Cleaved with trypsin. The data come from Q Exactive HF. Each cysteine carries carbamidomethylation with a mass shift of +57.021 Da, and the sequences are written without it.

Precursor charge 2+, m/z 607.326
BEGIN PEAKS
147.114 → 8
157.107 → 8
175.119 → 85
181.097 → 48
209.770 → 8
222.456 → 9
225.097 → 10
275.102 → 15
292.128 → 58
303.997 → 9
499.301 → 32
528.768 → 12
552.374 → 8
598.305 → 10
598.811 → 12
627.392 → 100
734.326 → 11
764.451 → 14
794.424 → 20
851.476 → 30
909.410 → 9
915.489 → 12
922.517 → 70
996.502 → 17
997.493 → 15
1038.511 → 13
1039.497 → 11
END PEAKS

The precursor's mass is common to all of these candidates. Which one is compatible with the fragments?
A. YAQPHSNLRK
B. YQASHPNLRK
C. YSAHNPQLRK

B, YQASHPNLRK. Match counts for b and y ions: 2 for A, 6 for B and 1 for C.

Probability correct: 0.99
Annotated peaks:
ion	m/z
y1	147.114
y5	627.392
y6	764.451
y7	851.476
y8	922.517
b2	292.128
b2-NH3	275.102
prec-NH3++	598.811
SH internal	225.097